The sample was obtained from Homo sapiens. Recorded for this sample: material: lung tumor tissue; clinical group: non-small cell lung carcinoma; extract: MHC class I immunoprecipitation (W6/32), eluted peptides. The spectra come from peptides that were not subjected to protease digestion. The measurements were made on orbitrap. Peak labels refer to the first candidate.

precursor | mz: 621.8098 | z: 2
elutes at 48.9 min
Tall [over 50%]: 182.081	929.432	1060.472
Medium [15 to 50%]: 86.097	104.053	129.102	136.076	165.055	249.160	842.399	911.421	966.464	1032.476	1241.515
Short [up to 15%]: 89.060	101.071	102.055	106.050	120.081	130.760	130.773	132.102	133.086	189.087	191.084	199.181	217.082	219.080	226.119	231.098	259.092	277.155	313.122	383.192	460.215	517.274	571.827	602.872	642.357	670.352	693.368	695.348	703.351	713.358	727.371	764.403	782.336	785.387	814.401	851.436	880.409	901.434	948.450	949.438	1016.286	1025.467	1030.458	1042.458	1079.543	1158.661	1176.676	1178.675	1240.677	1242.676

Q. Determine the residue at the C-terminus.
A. That is tyrosine (Y).

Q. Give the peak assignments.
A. y1 = 182.081, y5 = 693.368, y6 = 764.403, y7 = 851.436, y8 = 966.464, y9 = 1079.543, b2 = 277.155, b8 = 948.450, y8-NH3 = 949.438, a2 = 249.160, imm L/I = 86.097, imm Q = 101.071, imm Y = 136.076

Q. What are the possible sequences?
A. YLDSAQRNLY
Probability: 99%
Further peaks fit a co-eluting peptide: DTSRPLGDSMY/2 at m/z 621.28, with b2 = 217.082, y2 = 313.122, b4 = 460.215, b6 = 670.352, b7 = 727.371, y7 = 782.336, b8 = 842.399, b9 = 929.432, y9 = 1025.467, b10 = 1060.472